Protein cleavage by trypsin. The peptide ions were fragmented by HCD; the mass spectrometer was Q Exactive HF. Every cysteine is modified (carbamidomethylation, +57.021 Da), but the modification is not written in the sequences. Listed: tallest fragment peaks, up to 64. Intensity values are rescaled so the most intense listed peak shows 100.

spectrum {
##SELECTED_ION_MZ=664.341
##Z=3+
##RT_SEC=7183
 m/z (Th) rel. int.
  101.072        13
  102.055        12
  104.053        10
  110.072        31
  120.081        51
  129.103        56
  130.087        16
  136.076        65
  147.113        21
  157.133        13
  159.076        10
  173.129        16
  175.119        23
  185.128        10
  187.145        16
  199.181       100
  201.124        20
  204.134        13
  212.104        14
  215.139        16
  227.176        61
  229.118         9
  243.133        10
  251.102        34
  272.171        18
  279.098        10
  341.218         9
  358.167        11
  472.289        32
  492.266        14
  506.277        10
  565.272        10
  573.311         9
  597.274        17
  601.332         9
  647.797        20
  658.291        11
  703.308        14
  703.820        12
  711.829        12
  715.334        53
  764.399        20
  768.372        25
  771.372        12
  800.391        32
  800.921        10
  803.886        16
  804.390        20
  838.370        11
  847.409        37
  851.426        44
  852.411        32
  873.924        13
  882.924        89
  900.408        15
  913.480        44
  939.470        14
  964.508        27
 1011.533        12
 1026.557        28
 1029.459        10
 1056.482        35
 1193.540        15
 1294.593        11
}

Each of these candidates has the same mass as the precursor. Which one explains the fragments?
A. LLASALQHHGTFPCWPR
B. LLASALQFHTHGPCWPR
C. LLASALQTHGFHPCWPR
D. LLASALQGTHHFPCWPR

LLASALQTHGFHPCWPR (C). b and y ions matched: 13 for A, 13 for B, 16 for C and 13 for D.

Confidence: 0.99
Peak assignments:
imm Q	101.072
imm H	110.072
imm F	120.081
internal LA-28	157.133
internal AS	159.076
y1	175.119
internal LA	185.128
a2	199.181
b2	227.176
y2	272.171
y5^2	358.167
y14^3	565.272
y9^2	597.274
y10^2	647.797
y11-17^2	703.308
y11^2	711.829
y5	715.334
y12^2	768.372
y13^2	803.886
y13^2+i	804.390
y14^2	847.409
b15-18^2	851.426
y15-18^2	873.924
y15^2	882.924
y16^2	939.470
y8	1056.482
y9	1193.540
y10	1294.593